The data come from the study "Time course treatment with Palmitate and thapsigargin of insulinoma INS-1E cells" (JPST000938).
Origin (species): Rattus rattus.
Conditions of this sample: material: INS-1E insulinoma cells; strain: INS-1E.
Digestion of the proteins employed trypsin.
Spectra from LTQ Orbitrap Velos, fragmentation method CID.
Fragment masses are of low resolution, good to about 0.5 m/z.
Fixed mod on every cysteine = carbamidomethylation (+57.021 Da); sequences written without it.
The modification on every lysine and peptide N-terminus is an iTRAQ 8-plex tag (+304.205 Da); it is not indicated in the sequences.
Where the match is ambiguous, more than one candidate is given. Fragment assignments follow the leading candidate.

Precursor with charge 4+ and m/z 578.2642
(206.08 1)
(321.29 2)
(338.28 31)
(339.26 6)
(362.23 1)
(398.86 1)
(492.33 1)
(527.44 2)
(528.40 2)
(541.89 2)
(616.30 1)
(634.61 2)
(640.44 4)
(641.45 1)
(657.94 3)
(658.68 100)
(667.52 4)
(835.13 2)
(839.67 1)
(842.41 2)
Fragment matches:
338.28 → y2 +YR
640.44 → b3 +GYD
527.44 → b10+++
658.68 → b13+++ +DYD
321.29 → y2-NH3
842.41 → y6-H2O
641.45 → b3 isotope
Interpretation: GYDRGYDRYEDYDYR (fairly confident, 90%)
Precursor error: -0.6 ppm
Share of listed intensity explained: 84%
Bonds covered: 3 of 14
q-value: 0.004
From protein: Transformer 2 alpha (Tra2a, A0A8J8Y9E0)
Precursor neutral mass: 2309.028 Da